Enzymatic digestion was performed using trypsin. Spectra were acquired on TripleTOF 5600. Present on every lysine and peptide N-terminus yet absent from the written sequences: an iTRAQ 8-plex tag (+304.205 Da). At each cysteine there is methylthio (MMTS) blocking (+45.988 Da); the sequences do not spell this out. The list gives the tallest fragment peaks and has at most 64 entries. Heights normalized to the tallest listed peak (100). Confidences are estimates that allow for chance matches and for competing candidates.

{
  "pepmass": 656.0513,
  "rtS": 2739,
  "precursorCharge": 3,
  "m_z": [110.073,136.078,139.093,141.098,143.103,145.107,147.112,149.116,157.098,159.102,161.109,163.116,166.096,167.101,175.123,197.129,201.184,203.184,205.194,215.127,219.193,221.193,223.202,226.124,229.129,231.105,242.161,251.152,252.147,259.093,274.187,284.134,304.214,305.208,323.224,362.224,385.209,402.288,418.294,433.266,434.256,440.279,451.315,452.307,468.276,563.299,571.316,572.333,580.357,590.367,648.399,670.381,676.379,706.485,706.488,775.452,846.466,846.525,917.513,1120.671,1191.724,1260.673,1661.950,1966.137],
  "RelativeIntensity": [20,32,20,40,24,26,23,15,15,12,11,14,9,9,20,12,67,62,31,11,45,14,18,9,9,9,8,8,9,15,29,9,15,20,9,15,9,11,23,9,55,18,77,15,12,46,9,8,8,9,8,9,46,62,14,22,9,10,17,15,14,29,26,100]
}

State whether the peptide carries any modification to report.
No.

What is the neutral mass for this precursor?
That works out to 1965.132 Da: (m/z − 1.00728) × 3.

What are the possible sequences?
EELVAAVEDVRK, secure

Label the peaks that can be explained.
p 1966.137 | y1 451.315 | b1 434.256 | b3 676.379 | b2 563.299 | b9 1260.673 | b4 775.452 | b6 917.513 | y2 2+ 304.214 | y7 1120.671 | y3 706.488 | a3 648.399

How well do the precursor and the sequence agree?
By calculation the m/z is 656.0525, which means an error of -1.8 ppm.

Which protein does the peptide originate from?
Catenin alpha-1 (CTNNA1, P35221), residues 88 to 99; it is shared, with other genes numbering 1.

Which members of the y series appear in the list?
y1, y2, y3 and y7.

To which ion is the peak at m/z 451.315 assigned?
At m/z 451.315: y1, corresponding to the last residue (K), charge 1+.